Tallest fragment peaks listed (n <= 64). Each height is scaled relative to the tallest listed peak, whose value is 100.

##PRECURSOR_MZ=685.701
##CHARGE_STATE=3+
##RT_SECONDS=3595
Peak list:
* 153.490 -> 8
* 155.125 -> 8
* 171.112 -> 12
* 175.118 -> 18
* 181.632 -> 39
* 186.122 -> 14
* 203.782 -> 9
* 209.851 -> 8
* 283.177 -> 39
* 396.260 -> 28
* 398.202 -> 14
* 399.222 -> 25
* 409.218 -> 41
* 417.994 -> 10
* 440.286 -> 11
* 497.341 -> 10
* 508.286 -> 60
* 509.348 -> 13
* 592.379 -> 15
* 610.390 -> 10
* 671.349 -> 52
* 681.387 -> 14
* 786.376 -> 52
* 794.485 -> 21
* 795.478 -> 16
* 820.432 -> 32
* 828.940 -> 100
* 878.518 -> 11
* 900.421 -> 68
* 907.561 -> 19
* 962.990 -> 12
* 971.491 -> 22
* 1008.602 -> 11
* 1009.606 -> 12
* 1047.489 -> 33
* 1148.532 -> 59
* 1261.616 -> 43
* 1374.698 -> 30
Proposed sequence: IGIDPK(+57.02)LITFNDYVSFR
ID confidence: moderate, 75%
Other contenders: other (very weak, 25%)
Neutral mass: 2054.081 Da
Assigned peaks:
b2	171.11
y1	175.12
PK(+57.02) internal	283.18
PK(+57.02)L internal	396.26
DPK(+57.02) internal	398.20
b4	399.22
y3	409.22
y4	508.29
PK(+57.02)LIT internal	610.39
y5	671.35
b6	681.39
y6	786.38
y13-NH3 2+	820.43
y13 2+	828.94
y7	900.42
b8	907.56
y16-NH3 2+	962.99
b9	1008.60
b9 isotope	1009.61
y8	1047.49
y9	1148.53
y10	1261.62
y11	1374.70

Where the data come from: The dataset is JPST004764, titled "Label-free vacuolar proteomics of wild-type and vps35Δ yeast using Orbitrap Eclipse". Species: Saccharomyces cerevisiae. The sample: strain: BY4741; material: isolated vacuoles; genotype: vps35 deletion; time: stationary phase. Peptides were produced with trypsin as the protease. Acquisition: HCD on Orbitrap Eclipse.